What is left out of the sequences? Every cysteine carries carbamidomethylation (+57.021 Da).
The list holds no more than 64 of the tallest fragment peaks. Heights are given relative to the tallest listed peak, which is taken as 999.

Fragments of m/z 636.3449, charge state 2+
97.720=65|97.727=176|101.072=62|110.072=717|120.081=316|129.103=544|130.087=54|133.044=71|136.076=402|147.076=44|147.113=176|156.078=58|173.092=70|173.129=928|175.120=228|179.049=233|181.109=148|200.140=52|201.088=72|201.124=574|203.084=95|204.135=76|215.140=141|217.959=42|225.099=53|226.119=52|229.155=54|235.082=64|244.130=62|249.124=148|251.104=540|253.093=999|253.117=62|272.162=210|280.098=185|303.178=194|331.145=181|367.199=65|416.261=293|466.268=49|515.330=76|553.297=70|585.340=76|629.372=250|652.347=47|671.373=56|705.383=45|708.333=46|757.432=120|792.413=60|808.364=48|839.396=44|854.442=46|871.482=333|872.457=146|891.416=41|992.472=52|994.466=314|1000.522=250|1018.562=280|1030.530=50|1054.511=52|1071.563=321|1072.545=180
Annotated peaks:
| m/z | ion |
|---|---|
| 101.072 | immonium Q |
| 173.129 | a2 |
| 175.120 | y1 |
| 201.124 | b2 |
| 272.162 | b3 |
| 303.178 | y2 |
| 416.261 | y3 |
| 515.330 | y4 |
| 629.372 | y5 |
| 757.432 | y6 |
| 839.396 | b8-NH3 |
| 854.442 | y7-NH3 |
| 871.482 | y7 |
| 1000.522 | y8 |
| 1054.511 | y9-NH3 |
| 1071.563 | y9 |
Suggested sequence: SLAENQNVLQR, probability 99%
Modifications: none; Precursor mass error: +9.7 ppm; Matched intensity: 34%; Cleavages seen: 9 of 10; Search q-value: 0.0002; Protein: GrpE protein homolog (NEMVEDRAFT_v1g179966, A7RMW1); Position in protein: 98-108; Taxon: Nematostella vectensis; Neutral mass: 1270.675 Da; Order taken from the database: S1-L2

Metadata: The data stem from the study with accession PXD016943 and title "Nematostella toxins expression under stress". Origin (species): Nematostella vectensis. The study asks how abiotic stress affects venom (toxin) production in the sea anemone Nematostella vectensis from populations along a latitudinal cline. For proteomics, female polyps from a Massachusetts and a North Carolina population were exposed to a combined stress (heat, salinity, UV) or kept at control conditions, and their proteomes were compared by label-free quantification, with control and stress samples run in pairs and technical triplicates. Experimental condition: material: whole polyps (3 females pooled); strain: North Carolina population; treatment: control (20 °C, normal conditions). Proteins were proteolysed with trypsin. Which instrument and fragmentation? Q Exactive and HCD.